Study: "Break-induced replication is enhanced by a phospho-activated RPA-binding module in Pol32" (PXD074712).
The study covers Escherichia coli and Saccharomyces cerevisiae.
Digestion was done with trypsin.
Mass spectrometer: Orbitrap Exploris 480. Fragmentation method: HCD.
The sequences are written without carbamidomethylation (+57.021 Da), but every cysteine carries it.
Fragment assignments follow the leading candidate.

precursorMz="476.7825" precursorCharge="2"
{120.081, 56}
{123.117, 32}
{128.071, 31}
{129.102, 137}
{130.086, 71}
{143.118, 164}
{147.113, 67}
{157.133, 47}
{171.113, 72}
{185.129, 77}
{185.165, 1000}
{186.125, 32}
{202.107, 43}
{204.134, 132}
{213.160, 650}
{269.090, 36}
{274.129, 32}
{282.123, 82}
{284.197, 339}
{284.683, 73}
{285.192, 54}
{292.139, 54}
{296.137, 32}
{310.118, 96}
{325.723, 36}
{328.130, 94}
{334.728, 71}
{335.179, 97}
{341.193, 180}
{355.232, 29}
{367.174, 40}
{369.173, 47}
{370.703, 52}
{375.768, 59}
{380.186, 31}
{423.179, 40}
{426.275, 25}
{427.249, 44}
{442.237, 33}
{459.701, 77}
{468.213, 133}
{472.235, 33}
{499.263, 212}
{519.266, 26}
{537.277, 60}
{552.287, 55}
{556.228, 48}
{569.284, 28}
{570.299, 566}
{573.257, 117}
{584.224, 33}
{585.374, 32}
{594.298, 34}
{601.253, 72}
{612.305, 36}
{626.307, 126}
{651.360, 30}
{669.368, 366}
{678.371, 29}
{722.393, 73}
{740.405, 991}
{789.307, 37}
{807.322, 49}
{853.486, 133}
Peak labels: 147.11 is y1 | 204.13 is y2 | 341.19 is y3 | 442.24 is y4 | 499.26 is y5 | 570.30 is y6 | 669.37 is y7 | 740.41 is y8 | 370.70 is y8(2+) | 853.49 is y9 | 427.25 is y9(2+) | 213.16 is b2 | 284.20 is b3 | 129.10 is y1-H2O | 130.09 is y1-NH3 | 186.13 is y2-H2O | 552.29 is y6-H2O | 651.36 is y7-H2O | 722.39 is y8-H2O | 185.17 is a2 | 143.12 is internal AV-CO | 157.13 is internal LA-CO | 171.11 is internal AV | 185.13 is internal LA | 296.14 is internal GTH | 355.23 is internal LAVA | 367.17 is internal AGTH
Proposed peptides:
1. VLAVAGTHGK	99%
Modifications: none
Monoisotopic mass: 951.5502 Da
Precursor error: +0.3 ppm
Intensity explained: 73%
Cleavages seen: 9 of 9
Observed mass: 951.550 Da
Residues whose order the peaks leave open: none